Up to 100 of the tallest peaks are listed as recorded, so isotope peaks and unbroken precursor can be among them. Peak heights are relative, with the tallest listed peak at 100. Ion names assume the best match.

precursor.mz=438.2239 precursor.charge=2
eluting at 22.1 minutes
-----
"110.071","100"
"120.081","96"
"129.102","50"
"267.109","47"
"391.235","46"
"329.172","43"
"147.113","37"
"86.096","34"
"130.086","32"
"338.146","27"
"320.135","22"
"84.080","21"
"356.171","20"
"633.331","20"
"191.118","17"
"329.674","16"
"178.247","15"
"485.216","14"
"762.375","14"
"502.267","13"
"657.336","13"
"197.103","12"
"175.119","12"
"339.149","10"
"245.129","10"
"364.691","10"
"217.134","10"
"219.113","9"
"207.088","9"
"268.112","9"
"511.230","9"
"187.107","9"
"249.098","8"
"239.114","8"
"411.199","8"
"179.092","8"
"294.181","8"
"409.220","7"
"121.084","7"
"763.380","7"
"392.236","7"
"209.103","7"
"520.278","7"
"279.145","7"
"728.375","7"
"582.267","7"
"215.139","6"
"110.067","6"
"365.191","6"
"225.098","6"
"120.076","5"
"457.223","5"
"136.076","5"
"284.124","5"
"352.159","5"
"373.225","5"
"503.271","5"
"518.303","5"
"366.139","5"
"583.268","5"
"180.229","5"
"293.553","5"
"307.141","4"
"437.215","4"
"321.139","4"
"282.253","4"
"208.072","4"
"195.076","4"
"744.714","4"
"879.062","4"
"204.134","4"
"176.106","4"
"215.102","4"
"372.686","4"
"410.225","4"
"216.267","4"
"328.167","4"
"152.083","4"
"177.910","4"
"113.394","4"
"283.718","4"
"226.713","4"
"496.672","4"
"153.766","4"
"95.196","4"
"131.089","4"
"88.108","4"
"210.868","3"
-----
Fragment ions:
147.113	y1
294.181	y2
391.235	y3
520.278	y4
657.336	y5
329.172	y5 2+
728.375	y6
364.691	y6 2+
219.113	b2
356.171	b3
485.216	b4
582.267	b5
129.102	y1-H2O
130.086	y1-NH3
373.225	y3-H2O
502.267	y4-H2O
191.118	a2
457.223	a4
209.103	int(AH)
217.134	int(PF-CO)
239.114	int(HE-CO)
245.129	int(PF)
249.098	int(HE-H2O)
267.109	int(HE)
320.135	int(AHE-H2O)
338.146	int(AHE)
511.230	int(HEPF)
84.080	Imm-K-NH3
110.071	Imm-H
120.081	Imm-F
121.084	Imm-F M+1
131.089	y1-NH3 M+1
268.112	int(HE) M+1
321.139	int(AHE-H2O) M+1
329.674	y5 2+ M+1
339.149	int(AHE) M+1
365.191	y6 2+ M+1
392.236	y3 M+1
503.271	y4-H2O M+1
583.268	b5 M+1
Best hit: FAHEPFK, 99%
PTMs: none
Formula: C43H58N10O10
Share of listed intensity explained: 71%
Bonds covered: 6 of 6
Specificity: one end was not made by the enzyme
Order not fixed by the main ion series: none

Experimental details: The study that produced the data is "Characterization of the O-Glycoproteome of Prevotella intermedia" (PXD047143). Organism of origin: Prevotella intermedia ATCC 25611 = DSM 20706. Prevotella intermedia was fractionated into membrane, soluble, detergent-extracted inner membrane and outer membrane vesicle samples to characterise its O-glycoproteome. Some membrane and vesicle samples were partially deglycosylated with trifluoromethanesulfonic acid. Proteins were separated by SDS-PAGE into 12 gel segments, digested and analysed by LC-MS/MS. Conditions of this sample: strain: ATCC 25611. For digestion, trypsin was used. The data come from Orbitrap Fusion Lumos.